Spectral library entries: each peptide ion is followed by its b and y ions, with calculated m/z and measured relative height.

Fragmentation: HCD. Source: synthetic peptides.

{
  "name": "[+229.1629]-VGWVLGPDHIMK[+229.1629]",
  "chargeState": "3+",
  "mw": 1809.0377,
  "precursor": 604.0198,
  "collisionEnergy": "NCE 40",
  "mz": [1190.652, 1139.644, 1053.593, 1026.560, 969.539, 872.486, 841.513, 784.492, 757.459, 671.408, 620.400, 595.830, 572.339, 570.326, 513.784, 507.316, 485.273, 386.260, 379.233, 376.276, 329.239],
  "y": [2, 3, 31, 8, 4, 6, 23, 28, 14, 58, 45, 10, 55, 2, 7, 100, 3, 15, 11, 33, 12],
  "annotation": ["b9", "y8", "b8", "y7", "y6", "y5", "b6", "b5", "y4", "b4", "y3", "b9²⁺", "b3", "y8²⁺", "y7²⁺", "y2", "y6²⁺", "b2", "y4²⁺", "y1", "b1"]
}

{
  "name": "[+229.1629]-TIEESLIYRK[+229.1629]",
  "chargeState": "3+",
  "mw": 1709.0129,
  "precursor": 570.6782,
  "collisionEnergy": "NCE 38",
  "mz": [1266.725, 1015.587, 902.503, 808.524, 789.419, 702.387, 695.440, 690.408, 667.880, 633.866, 573.345, 569.345, 504.824, 444.302, 404.766, 376.276, 348.224, 331.218, 266.692],
  "y": [7, 19, 44, 5, 63, 46, 10, 46, 15, 20, 46, 36, 69, 17, 5, 100, 7, 22, 5],
  "annotation": ["y8", "b7", "b6", "y4", "b5", "b4", "y3", "y9²⁺", "b9²⁺", "y8²⁺", "b3", "y7²⁺", "y6²⁺", "b2", "y4²⁺", "y1", "y3²⁺", "b1", "y2²⁺"]
}

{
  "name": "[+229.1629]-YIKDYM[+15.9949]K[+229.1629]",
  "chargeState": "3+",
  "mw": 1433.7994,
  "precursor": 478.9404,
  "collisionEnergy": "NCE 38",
  "mz": [801.401, 749.440, 686.374, 634.413, 523.311, 506.318, 465.252, 456.755, 393.234, 376.276, 375.223, 343.691],
  "y": [5, 32, 8, 18, 29, 40, 5, 11, 51, 100, 41, 5],
  "annotation": ["y4", "b4", "y3", "b3", "y2", "b2", "y5²⁺", "b5²⁺", "b1", "y1", "b4²⁺", "y3²⁺"]
}

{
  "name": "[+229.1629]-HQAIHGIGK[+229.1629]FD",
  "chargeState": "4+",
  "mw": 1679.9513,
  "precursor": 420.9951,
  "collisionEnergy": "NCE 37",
  "mz": [865.498, 808.477, 695.393, 679.409, 638.371, 566.325, 522.301, 501.782, 495.288, 493.790, 467.622, 437.248, 408.738, 367.229, 348.536, 340.208, 291.835, 283.666, 281.113, 272.827, 248.147, 184.118, 134.045],
  "y": [4, 2, 23, 61, 5, 100, 9, 4, 39, 3, 7, 56, 31, 53, 3, 8, 7, 53, 13, 30, 50, 14, 21],
  "annotation": ["y6", "y5", "y4", "b4", "y3", "b3", "b8²⁺", "y7²⁺", "b2", "b7²⁺", "b9³⁺", "b6²⁺", "b5²⁺", "b1", "b8³⁺", "b4²⁺", "b6³⁺", "b3²⁺", "y2", "b5³⁺", "b2²⁺", "b1²⁺", "y1"]
}

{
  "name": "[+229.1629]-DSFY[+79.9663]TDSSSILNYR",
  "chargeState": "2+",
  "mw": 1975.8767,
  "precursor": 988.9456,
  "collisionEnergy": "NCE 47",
  "mz": [1038.402, 939.489, 923.375, 852.457, 822.327, 765.425, 678.393, 579.298, 565.309, 452.225, 432.229, 345.197, 338.182, 175.119],
  "y": [15, 22, 5, 5, 22, 7, 4, 65, 14, 15, 52, 100, 24, 67],
  "annotation": ["b6", "y8", "b5", "y7", "b4", "y6", "y5", "b3", "y4", "y3", "b2", "b1", "y2", "y1"]
}

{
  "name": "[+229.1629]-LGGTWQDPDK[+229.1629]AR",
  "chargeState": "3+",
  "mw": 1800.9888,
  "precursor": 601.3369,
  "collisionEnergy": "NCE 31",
  "mz": [1199.589, 987.510, 872.483, 815.494, 814.446, 744.424, 730.378, 558.345, 408.250, 343.254, 302.211, 175.119],
  "y": [3, 43, 1, 3, 2, 2, 4, 3, 100, 2, 12, 2],
  "annotation": ["b9", "b7", "b6", "y5", "b11²⁺", "b5", "y11²⁺", "b4", "y5²⁺", "b1", "y3²⁺", "y1"]
}

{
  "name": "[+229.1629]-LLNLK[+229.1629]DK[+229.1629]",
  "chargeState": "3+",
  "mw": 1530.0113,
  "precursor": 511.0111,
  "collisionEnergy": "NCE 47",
  "mz": [1075.688, 961.645, 848.561, 683.465, 594.889, 578.379, 570.381, 538.347, 520.865, 491.303, 481.326, 456.338, 424.784, 376.276, 343.254],
  "y": [2, 1, 3, 12, 9, 6, 42, 8, 2, 32, 7, 37, 5, 100, 89],
  "annotation": ["y5", "y4", "y3", "b4", "y6²⁺", "b6²⁺", "b3", "y5²⁺", "b5²⁺", "y2", "y4²⁺", "b2", "y3²⁺", "y1", "b1"]
}

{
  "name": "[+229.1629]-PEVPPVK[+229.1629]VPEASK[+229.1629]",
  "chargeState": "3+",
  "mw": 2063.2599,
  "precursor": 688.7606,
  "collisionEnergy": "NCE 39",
  "mz": [1509.940, 1412.888, 1216.767, 859.509, 848.508, 805.008, 801.487, 765.968, 760.440, 755.474, 706.948, 663.387, 652.921, 608.887, 603.387, 555.334, 534.345, 463.308, 456.266, 380.724, 376.276],
  "y": [3, 2, 3, 14, 3, 6, 2, 5, 92, 77, 17, 8, 28, 9, 53, 75, 21, 13, 100, 2, 24],
  "annotation": ["y10", "y9", "y7", "y6", "b6", "y11²⁺", "b11²⁺", "b10²⁺", "y5", "y10²⁺", "y9²⁺", "y4", "b8²⁺", "y7²⁺", "b7²⁺", "b3", "y3", "y2", "b2", "y5²⁺", "y1"]
}